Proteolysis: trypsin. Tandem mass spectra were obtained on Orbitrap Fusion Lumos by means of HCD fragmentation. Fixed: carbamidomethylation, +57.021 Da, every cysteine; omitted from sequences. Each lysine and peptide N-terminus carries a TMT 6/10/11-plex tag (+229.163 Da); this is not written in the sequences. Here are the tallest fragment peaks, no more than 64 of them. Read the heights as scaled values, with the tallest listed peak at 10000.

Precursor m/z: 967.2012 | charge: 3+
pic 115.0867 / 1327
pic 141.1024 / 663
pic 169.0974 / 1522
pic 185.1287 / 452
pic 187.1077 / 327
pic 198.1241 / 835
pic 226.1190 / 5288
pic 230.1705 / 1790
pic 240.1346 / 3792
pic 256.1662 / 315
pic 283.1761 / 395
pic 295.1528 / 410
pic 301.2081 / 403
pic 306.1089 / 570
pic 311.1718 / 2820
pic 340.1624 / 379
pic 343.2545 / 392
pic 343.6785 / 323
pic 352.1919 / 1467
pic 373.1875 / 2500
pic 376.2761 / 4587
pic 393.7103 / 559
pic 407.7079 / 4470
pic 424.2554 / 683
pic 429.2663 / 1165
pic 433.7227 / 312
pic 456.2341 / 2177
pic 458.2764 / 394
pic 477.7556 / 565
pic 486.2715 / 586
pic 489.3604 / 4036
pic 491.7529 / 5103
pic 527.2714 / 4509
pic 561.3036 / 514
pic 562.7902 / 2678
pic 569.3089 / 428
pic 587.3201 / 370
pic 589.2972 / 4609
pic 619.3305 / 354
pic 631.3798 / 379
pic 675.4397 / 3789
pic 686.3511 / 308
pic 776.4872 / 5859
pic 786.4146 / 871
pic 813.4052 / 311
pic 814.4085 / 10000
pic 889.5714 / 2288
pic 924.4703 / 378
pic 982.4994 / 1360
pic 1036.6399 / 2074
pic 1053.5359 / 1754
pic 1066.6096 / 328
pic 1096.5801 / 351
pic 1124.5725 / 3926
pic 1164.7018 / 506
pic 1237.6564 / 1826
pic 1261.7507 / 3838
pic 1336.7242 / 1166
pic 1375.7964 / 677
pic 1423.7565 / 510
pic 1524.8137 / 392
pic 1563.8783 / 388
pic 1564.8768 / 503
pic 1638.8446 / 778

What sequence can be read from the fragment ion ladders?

The precursor's neutral mass is 2898.582 Da, given m/z 967.2012 and charge 3+.

Reading the y ions from the C-terminus, with water plus a proton (19.018) as the start:
y1 376.2761: +357.2583 = K(+229.16)
y2 489.3604: +113.0843 = L/I
y3 675.4397: +186.0793 = W
y4 776.4872: +101.0475 = T
y5 889.5714: +113.0842 = L/I
y6 1036.6399: +147.0685 = F
y7 1164.7018: +128.0619 = Q
y8 1261.7507: +97.0489 = P
y9 1375.7964: +114.0457 = N
y11 1563.8783: +188.0819 = a gap (could be G + M, or S + T, in either order)
From the last y ion to the whole peptide (MH+): 1335.71 = a gap that this step does not resolve

b series | from N-terminus | start H+ (1.007):
b1 301.2081: +300.2008 = A with the terminal +229.16
b2 429.2663: +128.0582 = Q
b3 589.2972: +160.0309 = C(+57.02)
b4 686.3511: +97.0539 = P
b5 814.4085: +128.0574 = Q
b7 982.4994: +168.0909 = a gap (could be A + P, in either order)
b8 1053.5359: +71.0365 = A
b9 1124.5725: +71.0366 = A
b10 1237.6564: +113.0839 = L/I
b11 1336.7242: +99.0678 = V
b12 1423.7565: +87.0323 = S
b13 1524.8137: +101.0572 = T
b14 1638.8446: +114.0309 = N

So far the sequence reads AQCPQ[gap 168.0909]AALVSTNPQFLTWLK, with masses in place of the unread parts. Each L may be isoleucine.

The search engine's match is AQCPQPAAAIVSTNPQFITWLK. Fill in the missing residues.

PA weighs 168.090, for the gap of 168.0909.
Total: 2898.583 Da calculated, 2898.582 Da from the precursor.

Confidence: 99%
Matched peaks: 141.1024 [internal PA-28]; 169.0974 [internal PA]; 185.1287 [internal AI]; 187.1077 [internal VS]; 198.1241 [internal PQ-28]; 226.1190 [internal PQ]; 230.1705 [cleaved tag]; 240.1346 [internal PAA]; 256.1662 [internal AAI]; 301.2081 [b1]; 311.1718 [internal PAAA]; 340.1624 [internal NPQ]; 373.1875 [internal PQF]; 376.2761 [y1]; 424.2554 [internal PAAAI]; 429.2663 [b2]; 486.2715 [internal PQFI]; 489.3604 [y2]; 561.3036 [a3]; 587.3201 [internal PQFIT]; 589.2972 [b3]; 631.3798 [y8(2+)]; 675.4397 [y3]; 686.3511 [b4]; 776.4872 [y4]; 786.4146 [a5]; 814.4085 [b5]; 889.5714 [y5]; 982.4994 [b7]; 1036.6399 [y6]; 1053.5359 [b8]; 1096.5801 [a9]; 1124.5725 [b9]; 1164.7018 [y7]; 1237.6564 [b10]; 1261.7507 [y8]; 1336.7242 [b11]; 1375.7964 [y9]; 1423.7565 [b12]; 1524.8137 [b13]; 1563.8783 [y11]; 1564.8768 [y11 M+1]; 1638.8446 [b14]